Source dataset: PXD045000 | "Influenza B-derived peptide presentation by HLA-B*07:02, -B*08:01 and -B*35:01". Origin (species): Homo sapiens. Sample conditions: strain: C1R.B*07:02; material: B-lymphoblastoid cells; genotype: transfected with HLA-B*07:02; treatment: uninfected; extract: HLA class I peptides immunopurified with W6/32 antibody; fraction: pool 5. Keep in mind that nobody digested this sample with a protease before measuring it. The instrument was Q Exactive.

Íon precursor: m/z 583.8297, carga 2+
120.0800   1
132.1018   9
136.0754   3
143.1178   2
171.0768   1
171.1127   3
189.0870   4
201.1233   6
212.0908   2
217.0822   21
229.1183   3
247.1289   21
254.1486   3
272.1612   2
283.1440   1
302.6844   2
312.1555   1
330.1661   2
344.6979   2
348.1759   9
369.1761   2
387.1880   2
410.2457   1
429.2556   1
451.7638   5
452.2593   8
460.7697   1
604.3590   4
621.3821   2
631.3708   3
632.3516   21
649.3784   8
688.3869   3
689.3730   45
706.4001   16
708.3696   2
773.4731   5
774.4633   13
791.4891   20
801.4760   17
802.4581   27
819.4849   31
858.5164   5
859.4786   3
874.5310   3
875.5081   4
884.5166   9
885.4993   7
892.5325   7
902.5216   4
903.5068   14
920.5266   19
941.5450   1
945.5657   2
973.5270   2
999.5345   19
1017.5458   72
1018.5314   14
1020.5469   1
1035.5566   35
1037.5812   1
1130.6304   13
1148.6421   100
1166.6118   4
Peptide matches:
* QPRGPLGLTDL [high]
PTMs: none
Formula: C51H87N15O16
Error: -0.6 ppm
Bond coverage: 7 of 10
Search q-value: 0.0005
Explained peaks:
132.1018: y1
143.1178: internal-LG-CO
171.1127: internal-LG
189.0870: internal-TD-CO
217.0822: internal-TD
229.1183: y2-H2O
247.1289: y2
254.1486: internal-GLT-H2O
272.1612: internal-GLT
330.1661: y3-H2O
344.6979: b7-H2O++
348.1759: y3
387.1880: internal-GLTD
410.2457: b8++
451.7638: b9-H2O++
452.2593: b9-NH3++
460.7697: b9++
621.3821: a6
631.3708: y6
632.3516: b6-NH3
649.3784: b6
688.3869: b7-H2O
689.3730: b7-NH3
706.4001: b7
791.4891: a8
801.4760: b8-H2O
802.4581: b8-NH3
819.4849: b8
892.5325: a9
902.5216: b9-H2O
903.5068: b9-NH3
920.5266: b9
941.5450: y9
1017.5458: b10-H2O
1018.5314: b10-NH3
1035.5566: b10